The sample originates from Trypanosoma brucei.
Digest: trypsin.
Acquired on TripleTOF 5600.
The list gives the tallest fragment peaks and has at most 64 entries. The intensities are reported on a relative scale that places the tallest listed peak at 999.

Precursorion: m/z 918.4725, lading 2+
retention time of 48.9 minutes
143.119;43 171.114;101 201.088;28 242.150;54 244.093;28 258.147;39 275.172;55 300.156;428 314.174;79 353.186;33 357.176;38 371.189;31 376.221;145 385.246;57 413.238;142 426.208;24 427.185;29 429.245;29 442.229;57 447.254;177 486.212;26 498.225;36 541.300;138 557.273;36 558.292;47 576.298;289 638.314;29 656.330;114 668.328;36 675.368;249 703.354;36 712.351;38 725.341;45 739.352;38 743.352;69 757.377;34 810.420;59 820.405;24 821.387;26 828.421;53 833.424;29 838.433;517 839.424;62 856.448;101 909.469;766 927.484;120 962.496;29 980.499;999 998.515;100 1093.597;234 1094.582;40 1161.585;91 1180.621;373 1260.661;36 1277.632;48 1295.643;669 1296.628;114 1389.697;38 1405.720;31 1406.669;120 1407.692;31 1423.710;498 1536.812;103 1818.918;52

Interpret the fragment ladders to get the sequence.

Neutral precursor mass: 1834.930 Da, from m/z 918.4725 at charge 2+.

y series | from C-terminus | start H2O + H+ (19.018):
y2 275.172: +256.154 = a gap (could be K + Q, in either order)
y3 376.221: +101.049 = T
y4 447.254: +71.033 = A
y5 576.298: +129.044 = E
y6 675.368: +99.070 = V
y7 838.433: +163.065 = Y
y8 909.469: +71.036 = A
y9 980.499: +71.030 = A
y10 1093.597: +113.098 = L/I
y11 1180.621: +87.024 = S
y12 1295.643: +115.022 = D
y13 1423.710: +128.067 = Q
y14 1536.812: +113.102 = L/I
What is left from the last y ion to MH+: 299.13 = an unassigned stretch

b series, read from the N-terminus, beginning at a proton (1.007):
b2 171.114: +170.107 = a gap (could be A + V, or G + L/I, in either order)
b3 300.156: +129.042 = E
b4 413.238: +113.082 = L/I
b5 541.300: +128.062 = Q
b6 656.330: +115.030 = D
b7 743.352: +87.022 = S
b8 856.448: +113.096 = L/I
b9 927.484: +71.036 = A
b10 998.515: +71.031 = A
b11 1161.585: +163.070 = Y
b12 1260.661: +99.076 = V
b13 1389.697: +129.036 = E

These steps get as far as [170.107 Da]ELQDSLAAYVEAT[256.154 Da], leaving the gaps open. L = Leu or Ile.

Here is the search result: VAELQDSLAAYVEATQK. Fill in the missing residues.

- VA: calculated 170.106, observed 170.107
- QK: calculated 256.154, observed 256.154
Calculated mass 1834.931 Da; observed 1834.930 Da.

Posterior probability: 0.99
Fragment matches: a2 (143.119) | b2 (171.114) | internal-AE (201.088) | internal-LQ (242.150) | internal-QD (244.093) | y2-NH3 (258.147) | y2 (275.172) | b3 (300.156) | internal-AEL (314.174) | internal-ELQ-H2O (353.186) | internal-LQD (357.176) | internal-ELQ (371.189) | y3 (376.221) | a4 (385.246) | b4 (413.238) | y4-H2O (429.245) | internal-AELQ (442.229) | y4 (447.254) | b5 (541.300) | y5-H2O (558.292) | y5 (576.298) | b6-H2O (638.314) | b6 (656.330) | y6 (675.368) | y13-H2O++ (703.354) | y13++ (712.351) | b7-H2O (725.341) | b7 (743.352) | y7-H2O (820.405) | y15++ (833.424) | y7 (838.433) | b8-NH3 (839.424) | b8 (856.448) | y8 (909.469) | b9 (927.484) | y9-H2O (962.496) | y9 (980.499) | b10 (998.515) | y10 (1093.597) | b11 (1161.585) | y11 (1180.621) | b12 (1260.661) | y12-H2O (1277.632) | y12 (1295.643) | y12 13C (1296.628) | b13 (1389.697) | y13-H2O (1405.720) | y13-NH3 (1406.669) | y13-NH3 13C (1407.692) | y13 (1423.710) | y14 (1536.812)